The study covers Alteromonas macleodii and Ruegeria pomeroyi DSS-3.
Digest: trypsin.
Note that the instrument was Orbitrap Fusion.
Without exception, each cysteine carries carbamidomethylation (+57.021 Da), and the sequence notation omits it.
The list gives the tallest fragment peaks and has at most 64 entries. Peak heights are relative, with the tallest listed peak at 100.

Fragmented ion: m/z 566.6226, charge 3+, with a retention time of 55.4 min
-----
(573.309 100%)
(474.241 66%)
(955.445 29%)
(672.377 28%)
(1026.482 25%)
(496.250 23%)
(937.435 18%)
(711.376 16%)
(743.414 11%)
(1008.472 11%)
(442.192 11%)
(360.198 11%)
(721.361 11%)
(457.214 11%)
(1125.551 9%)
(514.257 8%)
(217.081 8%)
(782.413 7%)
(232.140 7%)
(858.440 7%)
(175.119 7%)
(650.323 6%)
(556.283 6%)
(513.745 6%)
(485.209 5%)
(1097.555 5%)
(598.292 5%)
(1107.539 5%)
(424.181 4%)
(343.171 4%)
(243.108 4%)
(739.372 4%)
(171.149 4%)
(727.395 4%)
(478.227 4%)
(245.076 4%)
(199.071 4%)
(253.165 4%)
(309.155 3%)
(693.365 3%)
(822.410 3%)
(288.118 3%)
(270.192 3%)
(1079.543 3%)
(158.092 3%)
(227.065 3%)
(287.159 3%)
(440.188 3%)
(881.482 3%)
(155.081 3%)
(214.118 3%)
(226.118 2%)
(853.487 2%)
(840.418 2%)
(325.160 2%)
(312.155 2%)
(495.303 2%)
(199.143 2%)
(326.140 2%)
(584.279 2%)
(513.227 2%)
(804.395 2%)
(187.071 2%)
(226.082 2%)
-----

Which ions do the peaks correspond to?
{"int. PG": 155.081, "y1-17": 158.092, "int. VV-28": 171.149, "y1": 175.119, "int. DA": 187.071, "int. VV": 199.143, "int. VN": 214.118, "a2": 217.081, "int. PGA": 226.118, "b2-18": 227.065, "y2": 232.140, "int. NQ": 243.108, "b2": 245.076, "int. IR": 270.192, "y5^2": 287.159, "int. ATD": 288.118, "y3-17": 343.171, "y3": 360.198, "int. PGATD": 442.192, "y4-17": 457.214, "y4": 474.241, "b9^2": 478.227, "b4-18": 496.250, "int. PGATDA": 513.227, "b10^2": 513.745, "b4": 514.257, "y5-17": 556.283, "y5": 573.309, "b6-18": 650.323, "y6": 672.377, "a7": 711.376, "b7-18": 721.361, "y14^2": 727.395, "b7": 739.372, "y7": 743.414, "b8-18": 822.410, "b8": 840.418, "y8": 858.440, "b9-18": 937.435, "b9": 955.445, "b10-18": 1008.472, "b10": 1026.482, "a11": 1097.555, "b11-18": 1107.539, "b11": 1125.551}

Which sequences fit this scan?
1. EDIRPGATDAVVNQGR (confidence 99%)

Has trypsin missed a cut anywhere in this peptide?
No site was missed.

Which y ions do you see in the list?
y1, y2, y3, y4, y5, y6, y7, y8 and y14.